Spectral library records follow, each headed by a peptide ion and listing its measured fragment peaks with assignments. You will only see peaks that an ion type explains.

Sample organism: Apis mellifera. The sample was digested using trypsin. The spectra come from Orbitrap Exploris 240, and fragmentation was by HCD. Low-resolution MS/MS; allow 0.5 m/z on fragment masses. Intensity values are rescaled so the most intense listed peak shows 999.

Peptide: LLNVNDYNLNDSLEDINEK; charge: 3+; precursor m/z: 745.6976
147.29 292 y1
199.26 995 a2
227.21 646 b2
258.23 278 y2-H2O
276.22 250 y2
341.27 703 b3
373.24 326 y3-NH3
390.25 774 y3
440.31 296 b4
503.29 385 y4
618.34 498 y5
860.47 383 y7
947.52 487 y8
1062.64 999 y9
1063.65 831 y9 isotope
1176.70 317 y10
Assignment confidence: 99%

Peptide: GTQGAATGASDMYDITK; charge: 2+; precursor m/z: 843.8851
136.09 557 Y immonium
141.07 999 b2-H2O
147.20 720 y1
159.22 407 b2
230.17 473 y2-H2O
248.23 808 y2
269.17 673 b3-H2O
326.17 468 b4-H2O
344.25 408 b4
468.26 302 b6-H2O
476.28 709 y4
639.36 498 y5
770.45 412 y6
972.56 367 y8
1100.63 679 y10
1201.63 606 y11
1202.62 311 y11 isotope
1272.74 371 y12
1273.68 318 y12 isotope
Assignment confidence: 99%

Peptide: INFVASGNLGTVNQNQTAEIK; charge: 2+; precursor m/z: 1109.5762
147.19 68 y1
200.17 71 a2
211.23 65 b2-NH3
228.20 999 b2
243.16 104 y2-NH3
260.26 170 y2
371.23 116 y3-H2O
375.29 724 b3
376.26 219 b3 isotope
457.23 59 b4-NH3
460.27 90 y4
474.35 84 b4
543.36 69 y5-H2O
561.41 168 y5
614.32 55 b6-H2O
689.42 95 b7 or y6
803.48 134 b8 or y7
914.51 55 y8-NH3
1045.64 169 y9
1046.60 192 a11
1285.81 59 y12-NH3
1302.74 144 y12
Assignment confidence: 99%

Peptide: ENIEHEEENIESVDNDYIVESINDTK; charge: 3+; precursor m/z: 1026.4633
147.25 220 y1
226.08 267 b2-H2O
244.14 231 b2
248.19 449 y2
339.24 335 b3-H2O or y6(2+)
340.20 361 b3-NH3
363.26 204 y3
460.29 190 y4-NH3
469.22 426 b4-NH3
477.33 645 y4
590.36 352 y5
623.33 320 b5
677.38 727 y6
678.40 189 y6 isotope
752.37 292 b6
806.40 519 y7
807.37 300 y7 isotope
863.48 263 b7-H2O
881.39 403 b7
882.46 189 b7 isotope
905.55 999 y8
906.55 416 y8 isotope
992.44 204 b8-H2O
993.53 249 b8-NH3
1010.47 345 b8
1018.64 487 y9
1019.64 215 y9 isotope
1124.59 906 b9
1125.52 466 b9 isotope
1220.59 210 b10-NH3
1221.65 188 b10-NH3 isotope
1237.65 360 b10
1238.52 258 b10 isotope
1366.71 350 b11
1367.68 292 b11 isotope
Assignment confidence: 99%

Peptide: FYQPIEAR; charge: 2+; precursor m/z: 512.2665
136.16 671 Y immonium
157.20 36 y1-H2O
158.15 49 y1-NH3
175.20 241 y1
229.18 49 y2-NH3
246.22 359 y2
283.19 572 a2
311.22 120 b2
348.26 125 y6-H2O(2+)
358.20 42 y3-NH3
375.25 134 y3
411.30 39 a3
439.24 33 b3
488.38 112 y4
567.38 34 y5-H2O
568.36 52 y5-NH3
585.43 999 y5
586.41 328 y5 isotope
695.50 78 y6-H2O
696.42 172 y6-NH3
697.36 81 y6-NH3 isotope
713.50 212 y6
714.47 75 y6 isotope
876.54 46 y7
Assignment confidence: 99%